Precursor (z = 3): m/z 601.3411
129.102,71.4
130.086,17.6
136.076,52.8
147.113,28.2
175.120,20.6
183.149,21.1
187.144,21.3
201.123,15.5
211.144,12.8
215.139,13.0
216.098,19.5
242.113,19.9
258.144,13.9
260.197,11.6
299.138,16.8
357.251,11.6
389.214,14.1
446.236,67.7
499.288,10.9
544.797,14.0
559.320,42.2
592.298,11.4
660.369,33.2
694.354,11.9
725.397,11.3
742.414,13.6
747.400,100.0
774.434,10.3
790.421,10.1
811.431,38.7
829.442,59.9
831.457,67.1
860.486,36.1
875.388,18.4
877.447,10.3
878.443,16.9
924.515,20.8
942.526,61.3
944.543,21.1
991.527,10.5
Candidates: {"KIEVASGGSLLSTLGNQK": 0.99}
Modifications: none | Formula: C77H136N22O27 | Precursor error: +3.8 ppm | Intensity explained: 64% | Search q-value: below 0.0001 | Source protein: Na(+)-translocating NADH-quinone reductase subunit F (nqrF, A0ABY0U1D3) | Position in protein: 51-68 | Residues the ladder does not order: K1-G8, N16-Q17
Ion assignments: y1-H2O = 129.102 | y1-NH3 = 130.086 | y1 = 147.113 | int. TL-CO = 187.144 | int. SL = 201.123 | int. TL = 215.139 | int. ASG = 216.098 | y2-NH3 = 258.144 | y3 = 389.214 | y4 = 446.236 | y5 = 559.320 | y6 = 660.369 | b8 = 742.414 | y7 = 747.400 | b9-H2O = 811.431 | b9 = 829.442 | y8 = 860.486 | b10-H2O = 924.515 | b10 = 942.526

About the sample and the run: The biological source of the sample is Maribacter sp. MAR_2009_72. Conditions of this sample: strain: MAR_2009_72 (DSM 29384); material: cells; medium: HaHa_100V with 0.3 g/L casamino acids; treatment: galactose; dose: 2 g/L; time: harvest at OD600 0.25. Proteins were subjected to digestion with trypsin. MS instrument: Q Exactive HF | fragmentation: HCD.